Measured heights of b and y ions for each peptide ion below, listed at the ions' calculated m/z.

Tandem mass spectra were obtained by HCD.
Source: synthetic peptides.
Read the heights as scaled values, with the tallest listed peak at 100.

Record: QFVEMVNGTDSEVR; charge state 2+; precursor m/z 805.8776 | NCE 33
175.119:27 [y1]
274.187:22 [y2]
276.134:35 [b2]
375.203:19 [b3]
403.230:2 [y3]
490.262:38 [y4]
504.245:10 [b4]
605.289:5 [y5]
635.286:4 [b5]
706.337:10 [y6]
734.354:3 [b6]
763.358:37 [y7]
877.401:100 [y8]
976.469:70 [y9]
1107.510:59 [y10]
1236.552:76 [y11]
1335.621:64 [y12]
1482.689:4 [y13]

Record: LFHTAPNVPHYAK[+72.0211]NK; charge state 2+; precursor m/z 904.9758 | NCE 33
147.113:22 [y1]
261.156:18 [y2]
261.160:18 [b2]
398.219:65 [b3]
461.272:16 [y3]
499.266:25 [b4]
532.309:23 [y4]
570.303:23 [b5]
695.372:20 [y5]
774.900:20 [y13^2]
774.902:20 [b13^2]
832.431:16 [y6]
880.468:10 [b8]
929.484:93 [y7]
1028.552:9 [y8]
1142.595:9 [y9]
1239.648:100 [y10]
1310.685:43 [y11]
1411.733:32 [y12]
1548.792:7 [y13]
1548.796:7 [b13]

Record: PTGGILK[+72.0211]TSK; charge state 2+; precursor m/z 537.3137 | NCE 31
147.113:32 [y1]
199.108:61 [b2]
234.145:13 [y2]
256.129:6 [b3]
313.151:7 [b4]
335.193:18 [y3]
381.242:4 [y6^2]
426.235:14 [b5]
488.787:4 [y9^2]
535.309:21 [y4]
539.319:6 [b6]
648.393:22 [y5]
739.435:4 [b7]
761.477:4 [y6]
818.498:16 [y7]
840.483:1 [b8]
875.520:100 [y8]
927.515:1 [b9]
976.567:85 [y9]

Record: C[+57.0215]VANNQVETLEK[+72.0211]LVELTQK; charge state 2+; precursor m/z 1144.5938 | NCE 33
147.113:17 [y1]
275.171:20 [y2]
376.219:65 [y3]
489.303:62 [y4]
618.346:100 [y5]
717.414:65 [y6]
830.498:57 [y7]
1030.614:41 [y8]
1159.657:46 [y9]
1272.741:34 [y10]
1373.789:42 [y11]
1502.831:73 [y12]
1601.900:34 [y13]
1729.958:6 [y14]
1844.001:7 [y15]

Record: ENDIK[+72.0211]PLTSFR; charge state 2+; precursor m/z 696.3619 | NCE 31
175.119:17 [y1]
244.093:7 [b2]
312.179:1 [y5^2]
322.187:2 [y2]
359.120:15 [b3]
360.706:1 [y6^2]
409.219:4 [y3]
460.764:6 [y7^2]
472.204:6 [b4]
492.256:1 [b8^2]
510.267:7 [y4]
623.351:4 [y5]
672.320:2 [b5]
720.404:100 [y6]
882.457:1 [b7]
920.520:24 [y7]
1033.604:2 [y8]

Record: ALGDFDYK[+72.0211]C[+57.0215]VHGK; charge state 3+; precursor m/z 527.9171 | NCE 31
147.113:67 [y1]
185.128:100 [b2]
204.134:83 [y2]
242.150:12 [b3]
341.193:78 [y3]
440.262:15 [y4]
482.239:3 [y7^2]
491.729:1 [b8^2]
539.753:11 [y8^2]
600.292:1 [y5]
689.808:16 [b11^2]
699.311:10 [y11^2]
755.853:3 [y12^2]
800.408:1 [y6]
963.472:1 [y7]
982.452:1 [b8]

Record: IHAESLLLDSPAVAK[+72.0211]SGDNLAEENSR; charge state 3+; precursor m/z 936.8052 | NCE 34
175.119:18 [y1]
251.150:15 [b2]
262.151:8 [y2]
322.187:7 [b3]
326.177:4 [b6^2]
376.194:13 [y3]
439.261:4 [b8^2]
451.230:10 [b4]
496.774:5 [b9^2]
505.237:25 [y4]
538.262:9 [b5]
540.290:5 [b10^2]
624.335:4 [b12^2]
634.279:18 [y5]
651.346:27 [b6]
705.316:43 [y6]
764.430:44 [b7]
818.400:11 [y7]
877.514:23 [b8]
932.443:31 [y8]
992.541:24 [b9]
1047.470:10 [y9]
1079.573:29 [b10]
1104.492:56 [y10]
1191.524:100 [y11]
1247.663:18 [b12]
1346.731:12 [b13]
1391.640:28 [y12]
1417.769:15 [b14]
1462.677:34 [y13]
1561.745:7 [y14]

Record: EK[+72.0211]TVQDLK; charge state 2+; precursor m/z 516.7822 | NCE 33
147.113:43 [y1]
260.197:53 [y2]
330.166:37 [b2]
375.224:29 [y3]
387.187:2 [b6^2]
431.214:6 [b3]
452.261:2 [y7^2]
503.282:36 [y4]
602.351:31 [y5]
703.398:100 [y6]
903.515:3 [y7]

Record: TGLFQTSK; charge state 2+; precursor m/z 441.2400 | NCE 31
147.113:23 [y1]
159.076:38 [b2]
234.145:10 [y2]
272.160:10 [b3]
305.663:4 [y5^2]
335.193:9 [y3]
463.251:11 [y4]
547.287:1 [b5]
610.320:40 [y5]
648.335:90 [b6]
723.404:15 [y6]
735.367:100 [b7]
780.425:17 [y7]